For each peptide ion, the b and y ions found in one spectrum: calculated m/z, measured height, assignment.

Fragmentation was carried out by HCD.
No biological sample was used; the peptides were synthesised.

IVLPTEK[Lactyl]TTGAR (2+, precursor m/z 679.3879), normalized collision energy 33
	175.119: 82 = y1+
	213.160: 607 = b2+
	246.156: 9 = y2+
	303.178: 26 = y3+
	326.244: 42 = b3+
	404.225: 41 = y4+
	468.243: 23 = y8++
	505.273: 87 = y5+
	516.770: 484 = y9++
	573.312: 144 = y10++
	705.389: 134 = y6+
	834.432: 179 = y7+
	935.479: 237 = y8+
	1032.532: 999 = y9+
	1145.616: 234 = y10+
	1244.684: 19 = y11+

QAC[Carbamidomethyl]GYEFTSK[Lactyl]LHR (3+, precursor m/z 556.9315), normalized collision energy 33
	156.593: 32 = y2++
	175.119: 458 = y1+
	200.103: 145 = b2+
	213.135: 30 = y3++
	312.178: 424 = y2+
	313.193: 37 = y4++
	356.709: 149 = y5++
	407.233: 226 = y6++
	417.155: 29 = b4+
	425.262: 502 = y3+
	480.767: 205 = y7++
	545.288: 123 = y8++
	625.378: 324 = y4+
	626.820: 94 = y9++
	655.330: 248 = y10++
	712.410: 999 = y5+
	813.458: 923 = y6+
	960.526: 586 = y7+
	1089.569: 302 = y8+
	1252.632: 33 = y9+
	1309.654: 61 = y10+

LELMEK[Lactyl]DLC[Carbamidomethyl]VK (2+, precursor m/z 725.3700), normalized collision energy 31
	147.113: 318 = y1+
	243.134: 999 = b2+
	246.181: 58 = y2+
	356.218: 241 = b3+
	406.212: 12 = y3+
	466.226: 3 = b7++
	487.258: 5 = b4+
	522.768: 9 = b8++
	604.307: 11 = y9++
	616.301: 19 = b5+
	634.323: 2 = y5+
	816.417: 4 = b6+
	931.444: 37 = b7+

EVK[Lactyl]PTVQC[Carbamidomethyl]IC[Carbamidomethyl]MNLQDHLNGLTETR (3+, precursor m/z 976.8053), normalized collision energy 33
	175.119: 503 = y1+
	229.118: 127 = b2+
	276.167: 525 = y2+
	310.174: 77 = y5++
	405.209: 140 = y3+
	429.234: 786 = b3+
	506.257: 405 = y4+
	619.341: 96 = y5+
	676.362: 478 = y6+
	755.884: 129 = y13++
	790.405: 999 = y7+
	821.404: 156 = y14++
	903.489: 558 = y8+
	1040.548: 909 = y9+
	1155.575: 508 = y10+
	1283.634: 492 = y11+
	1287.607: 87 = b10+
	1396.718: 256 = y12+
	1510.761: 278 = y13+
	1641.801: 231 = y14+

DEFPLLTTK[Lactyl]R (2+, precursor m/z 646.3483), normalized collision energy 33
	175.119: 230 = y1+
	245.077: 519 = b2+
	375.235: 91 = y2+
	392.145: 32 = b3+
	450.779: 273 = y7++
	476.283: 91 = y3+
	489.198: 38 = b4+
	524.313: 40 = y8++
	577.330: 394 = y4+
	602.282: 15 = b5+
	690.414: 519 = y5+
	803.499: 286 = y6+
	900.551: 999 = y7+
	1047.620: 67 = y8+

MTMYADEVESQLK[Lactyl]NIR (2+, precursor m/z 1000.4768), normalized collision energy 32
	175.119: 580 = y1+
	233.095: 353 = b2+
	288.203: 247 = y2+
	364.136: 273 = b3+
	402.246: 445 = y3+
	527.199: 154 = b4+
	530.293: 105 = y8++
	598.236: 104 = b5+
	602.362: 317 = y4+
	713.263: 132 = b6+
	715.446: 403 = y5+
	843.505: 106 = y6+
	913.421: 26 = b15++
	930.537: 940 = y7+
	934.957: 40 = y15++
	1059.579: 999 = y8+
	1157.449: 41 = b10+
	1158.648: 450 = y9+
	1285.508: 34 = b11+
	1287.690: 361 = y10+
	1402.717: 528 = y11+
	1473.754: 514 = y12+
	1636.818: 220 = y13+
	1712.751: 19 = b14+

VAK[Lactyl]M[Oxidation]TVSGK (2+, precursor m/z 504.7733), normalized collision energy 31
	147.113: 454 = y1+
	171.113: 555 = b2+
	204.134: 370 = y2+
	291.166: 747 = y3+
	371.229: 450 = b3+
	390.235: 137 = y4+
	419.721: 430 = y7++
	455.239: 837 = y8++
	491.282: 552 = y5+
	518.264: 120 = b4+
	619.312: 60 = b5+
	638.318: 604 = y6+
	718.380: 24 = b6+
	805.412: 46 = b7+
	838.434: 999 = y7+
	862.434: 58 = b8+
	909.471: 880 = y8+

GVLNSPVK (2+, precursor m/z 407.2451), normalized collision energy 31
	147.113: 999 = y1+
	157.097: 356 = b2+
	246.181: 15 = y2+
	270.181: 46 = b3+
	329.200: 84 = y6++
	343.234: 223 = y3+
	378.734: 10 = y7++
	430.266: 129 = y4+
	471.256: 8 = b5+
	544.309: 331 = y5+
	568.309: 7 = b6+
	657.393: 861 = y6+
	667.377: 9 = b7+
	756.461: 4 = y7+

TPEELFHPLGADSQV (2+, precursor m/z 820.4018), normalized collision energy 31
	118.086: 197 = y1+
	199.108: 823 = b2+
	246.145: 154 = y2+
	328.150: 407 = b3+
	333.177: 116 = y3+
	427.706: 13 = b7++
	448.204: 102 = y4+
	457.193: 554 = b4+
	532.774: 47 = b9++
	570.277: 258 = b5+
	576.262: 394 = y6+
	596.803: 115 = b11++
	654.317: 89 = b12++
	656.830: 183 = y12++
	697.833: 159 = b13++
	717.345: 455 = b6+
	761.862: 123 = b14++
	769.878: 115 = y14++
	786.399: 406 = y8+
	854.404: 580 = b7+
	923.458: 212 = y9+
	951.457: 999 = b8+
	1064.541: 117 = b9+
	1070.526: 99 = y10+
	1121.563: 62 = b10+
	1307.627: 120 = b12+
	1394.659: 196 = b13+
	1441.696: 202 = y13+

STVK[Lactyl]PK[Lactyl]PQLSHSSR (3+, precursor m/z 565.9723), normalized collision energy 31
	175.119: 202 = y1+
	189.087: 115 = b2+
	243.625: 27 = y4++
	262.151: 8 = y2+
	287.141: 44 = y5++
	288.155: 117 = b3+
	349.183: 67 = y3+
	393.224: 19 = b6++
	456.238: 241 = y8++
	486.242: 62 = y4+
	488.271: 122 = b4+
	556.296: 124 = y9++
	573.274: 77 = y5+
	604.823: 806 = y10++
	686.358: 44 = y6+
	704.881: 360 = y11++
	754.415: 8 = y12++
	814.417: 176 = y7+
	911.469: 999 = y8+
	1111.585: 24 = y9+
	1208.638: 118 = y10+
	1210.668: 8 = b10+